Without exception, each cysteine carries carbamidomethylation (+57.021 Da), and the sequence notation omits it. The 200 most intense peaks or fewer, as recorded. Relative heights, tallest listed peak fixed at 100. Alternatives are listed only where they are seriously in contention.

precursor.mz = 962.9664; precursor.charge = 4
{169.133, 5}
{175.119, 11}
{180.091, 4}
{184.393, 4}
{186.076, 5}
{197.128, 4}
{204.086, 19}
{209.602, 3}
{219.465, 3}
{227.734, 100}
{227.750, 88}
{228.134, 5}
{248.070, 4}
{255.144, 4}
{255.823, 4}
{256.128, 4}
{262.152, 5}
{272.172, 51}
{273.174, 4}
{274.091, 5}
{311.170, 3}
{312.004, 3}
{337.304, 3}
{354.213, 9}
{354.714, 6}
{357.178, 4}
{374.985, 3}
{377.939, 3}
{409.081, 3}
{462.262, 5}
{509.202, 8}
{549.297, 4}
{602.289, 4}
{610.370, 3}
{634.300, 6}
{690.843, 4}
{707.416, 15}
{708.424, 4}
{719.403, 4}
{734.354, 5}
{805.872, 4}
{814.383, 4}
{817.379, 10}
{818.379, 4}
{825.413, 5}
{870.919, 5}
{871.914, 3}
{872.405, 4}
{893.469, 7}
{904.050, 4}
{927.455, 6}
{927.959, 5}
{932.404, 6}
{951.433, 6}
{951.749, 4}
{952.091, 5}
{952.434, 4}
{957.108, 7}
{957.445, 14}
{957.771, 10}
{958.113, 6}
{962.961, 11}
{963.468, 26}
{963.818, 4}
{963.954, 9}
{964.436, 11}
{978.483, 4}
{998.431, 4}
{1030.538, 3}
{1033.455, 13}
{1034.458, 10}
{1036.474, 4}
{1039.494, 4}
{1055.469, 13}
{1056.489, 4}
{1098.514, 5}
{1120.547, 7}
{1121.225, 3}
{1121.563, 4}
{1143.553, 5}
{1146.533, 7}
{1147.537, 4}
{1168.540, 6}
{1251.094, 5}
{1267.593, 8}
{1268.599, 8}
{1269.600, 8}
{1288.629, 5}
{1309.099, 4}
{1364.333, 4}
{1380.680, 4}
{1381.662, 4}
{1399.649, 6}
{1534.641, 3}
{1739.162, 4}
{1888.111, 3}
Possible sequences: {"SSVQSFTPSPVEYNSPGLSSNSPVLSGSYSSGISSLSR": 0.60, "other": 0.40}
Peak annotations: 175.119 y(1), 256.128 b(3)-H2O, 262.152 y(2), 462.262 y(4), 549.297 y(5), 719.403 y(7), 817.379 b(8)-NH3, 818.379 b(8)-NH3 isotope, 893.469 y(9), 962.961 precursor++++, 1039.494 y(10)-NH3, 1143.553 y(11)

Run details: Cleaved with trypsin. The fragments were produced by HCD.